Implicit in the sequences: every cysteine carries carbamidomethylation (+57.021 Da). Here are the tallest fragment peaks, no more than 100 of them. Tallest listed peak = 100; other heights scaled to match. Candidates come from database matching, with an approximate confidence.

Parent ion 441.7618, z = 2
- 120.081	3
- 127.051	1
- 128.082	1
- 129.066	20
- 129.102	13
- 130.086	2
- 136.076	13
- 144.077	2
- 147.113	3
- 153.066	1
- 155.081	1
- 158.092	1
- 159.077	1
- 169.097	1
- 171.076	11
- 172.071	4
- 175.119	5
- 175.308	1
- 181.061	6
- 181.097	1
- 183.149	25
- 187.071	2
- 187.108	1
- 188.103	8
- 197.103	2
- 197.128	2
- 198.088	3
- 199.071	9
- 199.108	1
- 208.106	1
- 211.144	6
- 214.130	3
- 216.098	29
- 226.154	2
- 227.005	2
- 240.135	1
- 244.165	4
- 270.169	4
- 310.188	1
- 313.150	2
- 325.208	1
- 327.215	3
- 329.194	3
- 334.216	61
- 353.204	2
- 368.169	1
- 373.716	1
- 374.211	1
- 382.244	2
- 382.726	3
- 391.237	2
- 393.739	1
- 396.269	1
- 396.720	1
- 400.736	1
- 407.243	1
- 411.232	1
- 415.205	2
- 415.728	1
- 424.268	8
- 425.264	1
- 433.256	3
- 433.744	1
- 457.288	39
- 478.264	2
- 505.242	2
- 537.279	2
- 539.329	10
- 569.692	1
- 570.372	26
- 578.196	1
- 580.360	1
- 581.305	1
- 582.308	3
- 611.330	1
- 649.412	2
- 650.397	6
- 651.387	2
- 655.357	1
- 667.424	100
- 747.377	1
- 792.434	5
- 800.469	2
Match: TNPIGRPK
Reliability: 0.99
Alternatives: n/a
Mods: none
Formula: C38H67N13O11
Theoretical neutral mass: 881.5083 Da
Backbone bonds with an ion: 6 of 7
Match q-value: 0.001
Taxon: Homo sapiens
Precursor neutral mass: 881.509 Da
Labelled peaks:
129.102  y(1)-H2O
130.086  y(1)-NH3
147.113  y(1)
183.149  int. PI-CO
188.103  a(2)
198.088  b(2)-H2O
199.071  b(2)-NH3
211.144  int. PI
214.130  int. GR
216.098  b(2)
226.154  y(2)-H2O
244.165  y(2)
313.150  b(3)
327.215  int. IGR
334.216  y(6)++
382.726  y(7)-NH3++
391.237  y(7)++
424.268  int. PIGR
457.288  y(4)
570.372  y(5)
650.397  y(6)-NH3
667.424  y(6)

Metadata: Sample origin: Homo sapiens. Proteins were digested with trypsin. Precursors were fragmented using HCD; instrument: Orbitrap Exploris 480.